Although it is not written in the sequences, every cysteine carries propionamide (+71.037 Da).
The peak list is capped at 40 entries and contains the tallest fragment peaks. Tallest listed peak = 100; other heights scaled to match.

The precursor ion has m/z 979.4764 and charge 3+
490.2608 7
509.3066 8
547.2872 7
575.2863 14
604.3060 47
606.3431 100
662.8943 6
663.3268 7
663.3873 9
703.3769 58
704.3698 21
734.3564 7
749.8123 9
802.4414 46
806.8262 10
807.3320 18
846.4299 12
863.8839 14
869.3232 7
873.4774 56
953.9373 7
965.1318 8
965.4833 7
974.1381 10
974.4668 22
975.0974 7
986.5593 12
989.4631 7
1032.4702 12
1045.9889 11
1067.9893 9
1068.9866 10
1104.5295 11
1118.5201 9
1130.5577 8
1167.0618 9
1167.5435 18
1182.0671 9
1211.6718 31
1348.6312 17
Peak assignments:
490.2608  y5
547.2872  y6
604.3060  y7
703.3769  y8
802.4414  y9
873.4774  y10
986.5593  y11
1211.6718  y13
606.3431  y13^2
662.8943  y14^2
1045.9889  y21^2
575.2863  b5
846.4299  b8
509.3066  int(PQIAV)
Candidates:
- LQDAFSAIGQNADLDLPQIAVVGGQSAGK plus an iron(III) ion in place of three protons (+52.911 Da), site not determined	possible
Neutral mass: 2935.407 Da

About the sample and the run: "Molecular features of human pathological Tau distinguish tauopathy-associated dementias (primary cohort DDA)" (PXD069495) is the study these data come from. Sample from Homo sapiens. Sample conditions: material: cerebral cortex; clinical group: Alzheimer disease; extract: sarkosyl-insoluble fraction. The digest was prepared with trypsin. The measurements were made on timsTOF Pro.